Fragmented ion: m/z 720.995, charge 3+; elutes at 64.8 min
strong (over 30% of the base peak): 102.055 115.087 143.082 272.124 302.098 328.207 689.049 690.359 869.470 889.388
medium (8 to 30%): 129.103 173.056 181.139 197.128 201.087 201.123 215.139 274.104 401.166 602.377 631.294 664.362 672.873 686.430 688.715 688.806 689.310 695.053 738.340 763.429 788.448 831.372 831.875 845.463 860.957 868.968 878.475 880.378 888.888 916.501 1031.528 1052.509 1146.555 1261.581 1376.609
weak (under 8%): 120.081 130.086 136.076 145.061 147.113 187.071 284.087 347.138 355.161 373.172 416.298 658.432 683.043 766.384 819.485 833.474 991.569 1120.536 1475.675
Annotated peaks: Imm-E 102.055; a2 115.087; y1-H2O 129.103; y1-NH3 130.086; b2 143.082; y1 147.113; b3 272.124; internal-N[Deamidated]GE-H2O 284.087; internal-N[Deamidated]GE 302.098; internal-N[Deamidated]GEV 401.166; y3 416.298; y4 602.377; y11(2+) 631.294; y12(2+) 688.806; y12(2+)+i 689.310; y13(2+) 738.340; y6 788.448; y15(2+) 831.372; y15(2+)+i 831.875; y7 845.463; y16-NH3(2+) 880.378; y16(2+) 888.888; y16(2+)+i 889.388; y8 916.501; y9 1031.528; y10 1146.555; y11 1261.581; y12 1376.609; y13 1475.675
Best hit: AAEIN[Deamidated]GEVDDDDAGGEWRLK - 99%
PTMs: deamidation on N5; Theoretical neutral mass: 2159.9607 Da; Cleavages seen: 15 of 19; Organism: Homo sapiens; Stretches of unproven order: G6-E7, G15-E16, R18-L19

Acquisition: Source organism: Homo sapiens. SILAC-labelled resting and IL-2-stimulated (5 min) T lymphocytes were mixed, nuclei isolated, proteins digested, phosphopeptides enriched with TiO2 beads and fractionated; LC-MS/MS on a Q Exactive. Conditions of this sample: material: T lymphocyte nuclei; extract: TiO2 phosphopeptide enrichment; silac mix: resting vs IL-2 stimulated 5 min. Cleavage enzyme: trypsin. The peptide ions were fragmented by HCD.